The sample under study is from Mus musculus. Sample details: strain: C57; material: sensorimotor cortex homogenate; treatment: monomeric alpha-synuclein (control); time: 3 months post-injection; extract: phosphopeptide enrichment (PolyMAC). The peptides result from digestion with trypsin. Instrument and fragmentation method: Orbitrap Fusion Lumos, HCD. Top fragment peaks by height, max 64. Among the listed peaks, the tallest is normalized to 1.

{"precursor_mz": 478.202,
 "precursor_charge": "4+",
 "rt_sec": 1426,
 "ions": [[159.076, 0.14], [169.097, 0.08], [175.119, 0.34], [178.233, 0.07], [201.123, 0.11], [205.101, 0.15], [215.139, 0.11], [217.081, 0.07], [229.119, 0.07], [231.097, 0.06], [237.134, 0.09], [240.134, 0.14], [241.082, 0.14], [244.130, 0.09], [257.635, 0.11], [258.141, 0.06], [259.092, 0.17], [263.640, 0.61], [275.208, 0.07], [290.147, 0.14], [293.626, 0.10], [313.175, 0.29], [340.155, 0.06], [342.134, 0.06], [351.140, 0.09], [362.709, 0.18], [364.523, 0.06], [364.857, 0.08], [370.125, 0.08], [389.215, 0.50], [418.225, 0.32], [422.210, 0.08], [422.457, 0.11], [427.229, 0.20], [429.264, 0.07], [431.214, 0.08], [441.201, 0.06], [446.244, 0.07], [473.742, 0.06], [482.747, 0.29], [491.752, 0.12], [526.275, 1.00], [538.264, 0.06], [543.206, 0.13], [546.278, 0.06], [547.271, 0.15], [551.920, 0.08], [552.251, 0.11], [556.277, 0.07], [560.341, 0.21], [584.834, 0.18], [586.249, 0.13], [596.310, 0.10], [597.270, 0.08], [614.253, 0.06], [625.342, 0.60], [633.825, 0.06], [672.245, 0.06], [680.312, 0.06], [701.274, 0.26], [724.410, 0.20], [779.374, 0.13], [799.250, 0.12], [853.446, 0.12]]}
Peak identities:
| m/z | ion |
|---|---|
| 175.12 | y1 +R |
| 290.15 | y2 +D |
| 389.22 | y3 +V |
| 526.28 | y4 +H |
| 263.64 | y4++ |
| 625.34 | y5 +V |
| 313.18 | y5++ |
| 724.41 | y6 +V |
| 362.71 | y6++ |
| 853.45 | y7 +E |
| 427.23 | y7++ |
| 491.75 | y8++ +E |
| 556.28 | y9++ +E |
| 159.08 | b2 +SA |
| 799.25 | b7 |
| 418.23 | y7-H2O++ |
| 482.75 | y8-H2O++ |
| 547.27 | y9-H2O++ |
| 586.25 | b6-H3PO4 |
| 293.63 | b6-H3PO4++ |
| 701.27 | b7-H3PO4 |
| 351.14 | b7-H3PO4++ |
| 201.12 | EV-CO internal |
| 229.12 | EV internal |
| 231.10 | EE-CO internal |
| 237.13 | VH internal |
| 241.08 | EE-H2O internal |
| 244.13 | KD internal |
| 259.09 | EE internal |
Best hit: SAKDS[Phospho]DDEEEVVHVDR - moderate, 80%; S[Phospho]AKDSDDEEEVVHVDR - very low, 20%
The doubt is over which residue is modified.